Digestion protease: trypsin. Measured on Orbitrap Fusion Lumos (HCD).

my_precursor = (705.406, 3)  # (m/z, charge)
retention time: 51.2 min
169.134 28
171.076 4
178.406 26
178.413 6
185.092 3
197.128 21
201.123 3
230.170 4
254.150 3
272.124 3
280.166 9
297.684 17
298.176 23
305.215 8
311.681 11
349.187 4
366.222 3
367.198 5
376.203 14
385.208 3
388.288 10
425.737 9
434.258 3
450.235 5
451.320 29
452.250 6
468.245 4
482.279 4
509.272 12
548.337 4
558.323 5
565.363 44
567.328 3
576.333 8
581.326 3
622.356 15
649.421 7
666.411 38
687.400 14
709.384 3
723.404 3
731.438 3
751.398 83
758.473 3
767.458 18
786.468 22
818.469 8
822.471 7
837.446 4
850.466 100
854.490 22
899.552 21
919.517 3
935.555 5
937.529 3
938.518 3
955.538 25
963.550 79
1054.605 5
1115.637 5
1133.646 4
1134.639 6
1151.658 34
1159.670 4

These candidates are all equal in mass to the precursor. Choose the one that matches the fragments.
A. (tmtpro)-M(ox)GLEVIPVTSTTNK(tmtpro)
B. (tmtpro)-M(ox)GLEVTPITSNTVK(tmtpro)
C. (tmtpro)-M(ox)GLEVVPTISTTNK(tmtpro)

A; (tmtpro)-M(ox)GLEVIPVTSTTNK(tmtpro).

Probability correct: 0.99
Identified fragments: 169.13: int. PV-CO, 197.13: int. PV, 201.12: int. VT, 280.17: int. PVT-H2O, 298.18: int. PVT, 305.22: whole tag, 385.21: int. PVTS, 451.32: y1+, 452.25: b1+, 509.27: b2+, 548.34: y2-NH3+, 565.36: y2+, 567.33: y8-H2O++, 576.33: y8++, 622.36: b3+, 666.41: y3+, 687.40: b4-CH4SO+, 723.40: a4+, 751.40: b4+, 767.46: y4+, 786.47: b5-CH4SO+, 822.47: a5+, 850.47: b5+, 854.49: y5+, 899.55: b6-CH4SO+, 935.56: a6+, 937.53: y6-H2O+, 938.52: y6-NH3+, 955.54: y6+, 963.55: b6+, 1054.61: y7+, 1133.65: y8-H2O+, 1134.64: y8-NH3+, 1151.66: y8+, 1159.67: b8+